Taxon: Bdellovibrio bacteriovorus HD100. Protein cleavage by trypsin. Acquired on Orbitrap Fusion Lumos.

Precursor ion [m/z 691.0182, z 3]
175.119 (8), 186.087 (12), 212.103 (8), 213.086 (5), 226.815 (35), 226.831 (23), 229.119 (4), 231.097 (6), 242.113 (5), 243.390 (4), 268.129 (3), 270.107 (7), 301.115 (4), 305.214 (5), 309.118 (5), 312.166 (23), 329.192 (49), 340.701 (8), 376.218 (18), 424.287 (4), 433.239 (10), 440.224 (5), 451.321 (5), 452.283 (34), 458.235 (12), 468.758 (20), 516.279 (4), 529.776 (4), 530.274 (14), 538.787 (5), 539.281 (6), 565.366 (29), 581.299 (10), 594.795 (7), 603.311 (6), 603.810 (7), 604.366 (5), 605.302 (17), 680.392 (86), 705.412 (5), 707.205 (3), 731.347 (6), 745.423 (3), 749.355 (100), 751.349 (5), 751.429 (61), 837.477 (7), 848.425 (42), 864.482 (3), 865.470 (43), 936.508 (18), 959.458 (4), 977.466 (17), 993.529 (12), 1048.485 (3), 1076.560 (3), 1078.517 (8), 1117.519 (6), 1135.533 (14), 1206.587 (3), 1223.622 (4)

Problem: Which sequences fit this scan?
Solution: (+304.21)-FLDANAGTEVGSFEPGR
Est. probability: 99%
Other contenders: nothing close

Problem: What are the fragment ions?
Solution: {"175.12": "y_1", "186.09": "internal AN", "213.09": "internal TE-H2O", "229.12": "internal LD", "231.10": "internal TE", "301.12": "internal DAN", "305.21": "tag ion", "312.17": "y_3-NH3", "329.19": "y_3", "424.29": "a_1", "440.22": "y_4-H2O", "452.28": "b_1", "458.24": "y_4", "565.37": "b_2", "605.30": "y_5", "680.39": "b_3", "731.35": "y_7-H2O", "749.36": "y_7", "751.43": "b_4", "837.48": "a_5", "848.43": "y_8", "865.47": "b_5", "936.51": "b_6", "959.46": "y_9-H2O", "977.47": "y_9", "993.53": "b_7", "1076.56": "b_8-H2O", "1078.52": "y_10", "1117.52": "y_11-H2O", "1135.53": "y_11", "1223.62": "b_9"}

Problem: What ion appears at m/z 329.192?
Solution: m/z 329.192 is due to y_3, that is, the last 3 residues (PGR), charge 1+.

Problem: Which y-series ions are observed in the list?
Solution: y1, y3, y4, y5, y7, y8, y9, y10 and y11.

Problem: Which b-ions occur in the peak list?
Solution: b1, b2, b3, b4, b5, b6, b7 and b9.

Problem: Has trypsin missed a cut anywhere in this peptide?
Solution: Missed cleavages: none.